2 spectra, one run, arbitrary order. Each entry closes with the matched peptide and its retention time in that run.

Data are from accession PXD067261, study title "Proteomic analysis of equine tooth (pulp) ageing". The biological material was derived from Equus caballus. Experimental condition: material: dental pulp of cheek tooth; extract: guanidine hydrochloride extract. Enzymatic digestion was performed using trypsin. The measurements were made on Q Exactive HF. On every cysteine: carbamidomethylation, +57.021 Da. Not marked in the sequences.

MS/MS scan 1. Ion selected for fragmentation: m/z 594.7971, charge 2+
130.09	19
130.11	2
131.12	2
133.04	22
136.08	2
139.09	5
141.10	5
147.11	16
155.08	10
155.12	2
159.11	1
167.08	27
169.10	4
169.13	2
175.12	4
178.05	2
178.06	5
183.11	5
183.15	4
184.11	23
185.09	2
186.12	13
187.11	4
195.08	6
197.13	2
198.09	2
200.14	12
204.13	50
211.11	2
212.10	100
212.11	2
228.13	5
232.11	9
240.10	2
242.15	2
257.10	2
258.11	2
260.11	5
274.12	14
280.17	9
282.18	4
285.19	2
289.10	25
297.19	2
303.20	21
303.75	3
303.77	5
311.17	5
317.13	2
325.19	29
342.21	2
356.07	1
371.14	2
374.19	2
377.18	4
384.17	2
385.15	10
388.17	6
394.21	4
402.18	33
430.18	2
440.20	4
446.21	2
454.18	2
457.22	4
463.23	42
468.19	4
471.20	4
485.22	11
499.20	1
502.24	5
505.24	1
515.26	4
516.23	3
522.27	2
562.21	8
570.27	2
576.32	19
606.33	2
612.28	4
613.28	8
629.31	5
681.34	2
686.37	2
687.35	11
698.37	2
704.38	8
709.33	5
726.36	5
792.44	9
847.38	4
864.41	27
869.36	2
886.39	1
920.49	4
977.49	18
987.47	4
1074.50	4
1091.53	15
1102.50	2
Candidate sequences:
1. PNLCQLCVGK (confidence 99%)
What each peak is: y1 at 147.11, y2 at 204.13, y3 at 303.20, y4 at 463.23, y5 at 576.32, y6 at 704.38, y7 at 864.41, y8 at 977.49, y9 at 1091.53, b2 at 212.10, b3 at 325.19, b4 at 485.22, b5 at 613.28, b6 at 726.36, b7 at 886.39, y1-NH3 at 130.09, y2-H2O at 186.12, y2-NH3 at 187.11, y3-H2O at 285.19, y4-NH3 at 446.21, y6-NH3 at 687.35, y7-NH3 at 847.38, y9-NH3 at 1074.50, b2-NH3 at 195.08, b4-NH3 at 468.19, b6-NH3 at 709.33, b7-NH3 at 869.36, a2 at 184.11, a3 at 297.19, a4 at 457.22, a6 at 698.37, internal NL-CO at 200.14, internal NL at 228.13, internal CV-CO at 232.11, internal QL at 242.15, internal CV at 260.11, internal LC at 274.12, internal CQ at 289.10, internal CVG at 317.13, internal NLC at 388.17, internal LCQ at 402.18, internal LCQL at 515.26, internal NLCQ at 516.23, internal CQLC at 562.21, imm C(cam) at 133.04
Eluted at 49.1 min

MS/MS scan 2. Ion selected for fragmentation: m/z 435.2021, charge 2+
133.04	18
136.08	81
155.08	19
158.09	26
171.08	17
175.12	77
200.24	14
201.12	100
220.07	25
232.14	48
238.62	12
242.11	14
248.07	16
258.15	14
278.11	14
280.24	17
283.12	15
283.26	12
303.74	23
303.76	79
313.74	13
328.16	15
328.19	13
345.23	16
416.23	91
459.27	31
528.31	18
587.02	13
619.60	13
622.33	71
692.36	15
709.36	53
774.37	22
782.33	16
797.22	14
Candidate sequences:
1. CSYNIGR (confidence 99%)
What each peak is: y1 at 175.12, y2 at 232.14, y3 at 345.23, y4 at 459.27, y5 at 622.33, y6 at 709.36, b2 at 248.07, y1-NH3 at 158.09, y3-NH3 at 328.19, a1 at 133.04, a2 at 220.07, internal YN at 278.11, imm Y at 136.08
Eluted at 25.0 min